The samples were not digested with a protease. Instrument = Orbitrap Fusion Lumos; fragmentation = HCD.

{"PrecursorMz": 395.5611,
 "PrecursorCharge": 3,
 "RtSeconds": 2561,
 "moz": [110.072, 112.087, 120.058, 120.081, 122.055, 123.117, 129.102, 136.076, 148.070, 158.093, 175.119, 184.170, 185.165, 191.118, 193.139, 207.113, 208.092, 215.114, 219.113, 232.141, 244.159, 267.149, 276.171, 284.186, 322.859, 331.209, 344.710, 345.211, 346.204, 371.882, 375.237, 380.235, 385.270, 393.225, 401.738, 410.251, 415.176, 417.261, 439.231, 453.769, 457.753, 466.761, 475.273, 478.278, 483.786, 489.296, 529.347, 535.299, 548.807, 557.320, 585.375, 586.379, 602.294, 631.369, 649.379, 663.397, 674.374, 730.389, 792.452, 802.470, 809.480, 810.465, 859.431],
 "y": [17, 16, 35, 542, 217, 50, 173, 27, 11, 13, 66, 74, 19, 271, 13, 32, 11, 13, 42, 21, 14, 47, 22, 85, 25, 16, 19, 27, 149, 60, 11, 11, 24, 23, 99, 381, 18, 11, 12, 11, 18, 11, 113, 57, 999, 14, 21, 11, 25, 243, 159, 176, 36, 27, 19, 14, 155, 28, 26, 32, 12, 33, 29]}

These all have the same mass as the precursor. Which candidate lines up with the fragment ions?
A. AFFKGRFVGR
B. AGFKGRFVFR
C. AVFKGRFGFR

Pick A, AFFKGRFVGR.

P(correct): 99%
Matched peaks: y8^2 (483.786); F immonium (120.081); y7^2 (410.251); a2 (191.118); y9^2 (557.320); y6-NH3 (674.374); y6^2 (346.204); y8-NH3^2 (475.273); y7-NH3^2 (401.738); y1 (175.119); y9^3 (371.882); y4 (478.278); b5-H2O^2 (267.149); b2 (219.113); y7-NH3 (802.470); y9-NH3^2 (548.807); y8^3 (322.859); int(FK) (276.171); y2 (232.141); R-NH3 immonium (112.087); y3 (331.209); int(FKGR) (489.296); y2-NH3 (215.114); y1-NH3 (158.093)